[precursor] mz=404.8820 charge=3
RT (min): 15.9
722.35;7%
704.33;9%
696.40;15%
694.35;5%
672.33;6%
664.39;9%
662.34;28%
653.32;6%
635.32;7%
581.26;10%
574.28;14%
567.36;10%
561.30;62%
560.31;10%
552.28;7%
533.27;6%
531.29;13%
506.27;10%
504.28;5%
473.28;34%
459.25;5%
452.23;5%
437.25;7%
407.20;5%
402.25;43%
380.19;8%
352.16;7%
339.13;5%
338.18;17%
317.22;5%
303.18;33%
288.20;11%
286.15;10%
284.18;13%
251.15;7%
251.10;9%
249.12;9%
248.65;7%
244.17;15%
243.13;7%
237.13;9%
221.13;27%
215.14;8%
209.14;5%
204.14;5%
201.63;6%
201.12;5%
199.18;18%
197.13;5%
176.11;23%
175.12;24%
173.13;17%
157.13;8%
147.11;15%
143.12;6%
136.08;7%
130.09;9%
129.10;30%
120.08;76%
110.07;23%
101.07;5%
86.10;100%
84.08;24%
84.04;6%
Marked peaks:
175.12 → y(1)
303.18 → y(2)
402.25 → y(3)
201.63 → y(3)++
473.28 → y(4)
560.31 → y(5)
201.12 → b(2)
338.18 → b(3)
437.25 → b(4)
552.28 → b(5)
653.32 → b(6)
286.15 → y(2)-NH3
635.32 → b(6)-H2O
722.35 → b(7)-H2O
173.13 → a(2)
352.16 → HVD internal
84.04 → imm(Q-NH3)
101.07 → imm(Q)
110.07 → imm(H)
Proposed peptides:
1. TVHVDTSAVQR (confidence 0.99)
Formula: C50H85N17O18; Theoretical neutral mass: 1211.6258 Da; Mass error: -1.4 ppm; Share of listed intensity explained: 29%; Bond coverage: 9 of 10; Protein: GAE domain-containing protein (NEZAVI_LOCUS12051, A0A9P0HK01); Protein positions: 315-325

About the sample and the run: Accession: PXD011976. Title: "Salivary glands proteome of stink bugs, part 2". This one is from Nezara viridula. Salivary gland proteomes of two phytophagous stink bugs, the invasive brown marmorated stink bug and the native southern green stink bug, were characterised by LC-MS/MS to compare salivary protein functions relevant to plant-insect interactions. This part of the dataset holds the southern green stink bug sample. Recorded for this sample: material: salivary glands; sex and stage: mature female; extract: soluble protein extract, trypsin digest. Protease for the digest: trypsin. Spectrometer: Q Exactive Plus.